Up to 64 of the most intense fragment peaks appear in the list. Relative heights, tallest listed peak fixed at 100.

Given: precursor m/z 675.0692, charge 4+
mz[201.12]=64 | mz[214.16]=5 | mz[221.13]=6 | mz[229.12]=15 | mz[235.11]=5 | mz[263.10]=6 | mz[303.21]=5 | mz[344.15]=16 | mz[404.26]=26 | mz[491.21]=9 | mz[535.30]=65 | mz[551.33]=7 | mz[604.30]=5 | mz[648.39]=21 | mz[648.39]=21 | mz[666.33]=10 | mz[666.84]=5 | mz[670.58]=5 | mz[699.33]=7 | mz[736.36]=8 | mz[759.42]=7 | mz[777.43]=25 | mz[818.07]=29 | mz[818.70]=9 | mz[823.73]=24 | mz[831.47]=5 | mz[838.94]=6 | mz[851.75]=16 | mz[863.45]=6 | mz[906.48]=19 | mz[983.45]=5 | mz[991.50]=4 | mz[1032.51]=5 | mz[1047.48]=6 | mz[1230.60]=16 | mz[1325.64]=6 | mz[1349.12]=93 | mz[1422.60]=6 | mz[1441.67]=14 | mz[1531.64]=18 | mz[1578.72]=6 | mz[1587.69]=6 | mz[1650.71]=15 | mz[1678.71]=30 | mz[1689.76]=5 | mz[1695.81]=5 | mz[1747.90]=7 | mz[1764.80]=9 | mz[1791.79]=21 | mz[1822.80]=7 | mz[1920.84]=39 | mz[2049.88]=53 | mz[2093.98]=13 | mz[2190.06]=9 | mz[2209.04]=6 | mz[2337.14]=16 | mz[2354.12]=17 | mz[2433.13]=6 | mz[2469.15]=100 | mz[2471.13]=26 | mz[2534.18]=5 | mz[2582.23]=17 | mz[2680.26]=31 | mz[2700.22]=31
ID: DIDFLKEEEHDC[Carbamidomethyl]FLEEIMTKR 99%
Modified residues: carbamidomethylation on C12 | Molecular formula: C117H181N29O40S2 | Calculated mass: 2696.2462 Da | Error: +0.6 ppm | Share of listed intensity explained: 62% | Bond coverage: 16 of 20 | Species: Homo sapiens | Observed mass: 2696.248 Da | Order taken from the database: D11-C12, K20-R21
Peak annotations: 2469.15 [y19], 535.30 [y4], 201.12 [a2], 2049.88 [b16], 1920.84 [b15], 1678.71 [b13], 404.26 [y3], 777.43 [y6], 823.73 [y19+++], 1791.79 [b14], 648.39 [y5], 906.48 [y7], 1531.64 [b12], 2354.12 [y18], 2582.23 [y20], 344.15 [b3], 229.12 [b2], 1650.71 [a13], 1441.67 [y11], 2093.98 [y16], 491.21 [b4], 736.36 [y17+++], 759.42 [y6-H2O], 1047.48 [y16++], 263.10 [internal DF], 1578.72 [y12], 235.11 [internal DF-CO], 670.58 [p-H2O++++], 1689.76 [y13-H2O], 303.21 [y2], 604.30 [b5], 983.45 [y15++]

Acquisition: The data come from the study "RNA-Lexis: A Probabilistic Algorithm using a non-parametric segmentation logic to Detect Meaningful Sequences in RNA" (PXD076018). This one is from Homo sapiens. Digested with trypsin. Spectra from Orbitrap Exploris 480. The software merged each recognised isotope cluster into one peak at charge 1.